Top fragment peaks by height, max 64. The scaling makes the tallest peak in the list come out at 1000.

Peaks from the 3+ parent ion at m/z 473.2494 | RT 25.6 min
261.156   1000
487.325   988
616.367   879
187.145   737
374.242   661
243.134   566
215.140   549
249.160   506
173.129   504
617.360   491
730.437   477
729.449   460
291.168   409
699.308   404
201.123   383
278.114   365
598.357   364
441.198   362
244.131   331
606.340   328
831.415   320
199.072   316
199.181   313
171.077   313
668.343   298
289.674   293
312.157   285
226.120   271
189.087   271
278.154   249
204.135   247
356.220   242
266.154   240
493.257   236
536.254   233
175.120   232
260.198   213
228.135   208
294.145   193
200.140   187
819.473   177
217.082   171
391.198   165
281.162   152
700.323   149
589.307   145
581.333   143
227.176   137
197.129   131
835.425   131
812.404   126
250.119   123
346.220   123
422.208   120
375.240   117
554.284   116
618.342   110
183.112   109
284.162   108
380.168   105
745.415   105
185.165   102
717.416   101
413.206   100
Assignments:
- y2, 204.135
- y3, 291.168
- y4, 422.208
- b5, 493.257
- y5, 536.254
- b6-NH3, 589.307
- b6, 606.340
- y6, 699.308
- y7, 812.404
First choice: IGAHNLLYNMSGK [strong, 90%]
PTMs: none | Theoretical neutral mass: 1416.7184 Da | Share of listed intensity explained: 12% | Bond coverage: 7 of 12 | Measured neutral mass: 1416.726 Da | Stretches of unproven order: I1-N5, G12-K13

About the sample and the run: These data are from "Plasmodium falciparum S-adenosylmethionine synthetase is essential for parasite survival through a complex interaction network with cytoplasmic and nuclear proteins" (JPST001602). Protease used: trypsin. Fragmentation used: HCD.